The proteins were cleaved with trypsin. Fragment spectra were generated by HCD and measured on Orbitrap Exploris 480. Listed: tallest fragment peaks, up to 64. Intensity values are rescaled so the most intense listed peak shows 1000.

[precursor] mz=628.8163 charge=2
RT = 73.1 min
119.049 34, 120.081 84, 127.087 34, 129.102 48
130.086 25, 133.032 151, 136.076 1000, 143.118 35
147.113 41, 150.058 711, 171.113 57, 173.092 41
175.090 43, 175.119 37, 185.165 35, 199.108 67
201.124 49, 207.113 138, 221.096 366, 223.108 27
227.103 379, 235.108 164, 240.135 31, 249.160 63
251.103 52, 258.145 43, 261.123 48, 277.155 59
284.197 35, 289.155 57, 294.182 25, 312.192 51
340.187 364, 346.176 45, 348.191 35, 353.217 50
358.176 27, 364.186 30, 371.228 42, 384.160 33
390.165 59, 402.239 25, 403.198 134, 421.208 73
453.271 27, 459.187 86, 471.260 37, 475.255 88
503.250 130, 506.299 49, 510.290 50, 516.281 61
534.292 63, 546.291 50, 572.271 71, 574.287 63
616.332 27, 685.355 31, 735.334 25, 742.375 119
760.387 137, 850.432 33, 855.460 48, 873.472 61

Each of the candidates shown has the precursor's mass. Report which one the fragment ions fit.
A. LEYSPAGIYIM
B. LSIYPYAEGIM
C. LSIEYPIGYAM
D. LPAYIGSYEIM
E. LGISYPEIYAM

E, LGISYPEIYAM. b and y ion matches: 1 for A, 2 for B, 5 for C, 1 for D and 9 for E.

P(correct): 99%
Labelled peaks: Imm-Y 136.076, a2 143.118, y1 150.058, b2 171.113, internal PE-CO 199.108, internal IS 201.124, internal YA-CO 207.113, y2 221.096, internal SY-CO 223.108, internal PE 227.103, internal YA 235.108, internal GIS-H2O 240.135, internal IY-CO 249.160, internal SY 251.103, internal GIS 258.145, internal YP 261.123, internal IY 277.155, b3 284.197, internal PEI 340.187, internal ISY-H2O 346.176, internal IYA 348.191, b4-H2O 353.217, internal ISY 364.186, b4 371.228, y3 384.160, internal YPE 390.165, internal GISY 421.208, internal YPEI 503.250, a5 506.299, b5-H2O 516.281, b5 534.292, internal PEIYA 574.287, b7-H2O 742.375, b7 760.387, b8-H2O 855.460, b8 873.472